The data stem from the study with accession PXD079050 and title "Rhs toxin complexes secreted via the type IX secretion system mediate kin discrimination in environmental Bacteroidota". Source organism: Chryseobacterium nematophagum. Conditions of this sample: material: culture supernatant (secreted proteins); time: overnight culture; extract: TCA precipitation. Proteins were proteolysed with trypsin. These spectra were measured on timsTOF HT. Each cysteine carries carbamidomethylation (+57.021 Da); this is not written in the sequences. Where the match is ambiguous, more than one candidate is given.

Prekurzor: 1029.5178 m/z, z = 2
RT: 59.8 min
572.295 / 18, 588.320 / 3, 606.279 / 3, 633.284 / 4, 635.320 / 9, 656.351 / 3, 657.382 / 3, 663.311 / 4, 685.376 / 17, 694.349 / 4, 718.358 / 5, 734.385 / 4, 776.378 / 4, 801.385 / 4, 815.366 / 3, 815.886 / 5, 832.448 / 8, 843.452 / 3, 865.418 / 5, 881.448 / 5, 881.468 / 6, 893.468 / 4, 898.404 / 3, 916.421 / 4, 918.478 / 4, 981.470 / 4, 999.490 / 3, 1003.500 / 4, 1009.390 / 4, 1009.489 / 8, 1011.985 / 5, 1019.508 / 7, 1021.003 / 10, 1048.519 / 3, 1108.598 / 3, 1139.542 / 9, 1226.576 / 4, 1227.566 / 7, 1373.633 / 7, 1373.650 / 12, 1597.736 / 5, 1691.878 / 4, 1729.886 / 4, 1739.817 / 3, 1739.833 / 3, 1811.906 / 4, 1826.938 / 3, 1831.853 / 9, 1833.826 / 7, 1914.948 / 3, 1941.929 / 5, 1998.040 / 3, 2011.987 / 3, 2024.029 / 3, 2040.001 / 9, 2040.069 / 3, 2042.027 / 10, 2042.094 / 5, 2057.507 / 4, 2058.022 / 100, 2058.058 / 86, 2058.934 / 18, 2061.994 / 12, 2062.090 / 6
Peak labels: 2058.02 is parent; 572.30 is b5; 685.38 is b6; 1021.00 is parent-17^2+; 635.32 is y5; 1831.85 is y15; 1139.54 is y9; 832.45 is b7; 1373.63 is y11; 881.45 is y7; 1597.74 is y13-18; 1226.58 is y10; 916.42 is y15^2+; 734.39 is y6; 657.38 is a6; 1048.52 is b9
Rank 1: LISEEIFSEEFVCNLTK [0.99]
Mods: only the fixed ones
Molecular formula: C92H144N20O31S
Calculated mass: 2057.0027 Da
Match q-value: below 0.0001
Source protein: DUF3109 family protein (D1631_06495, A0A3M7TDM1)
Observed mass: 2057.021 Da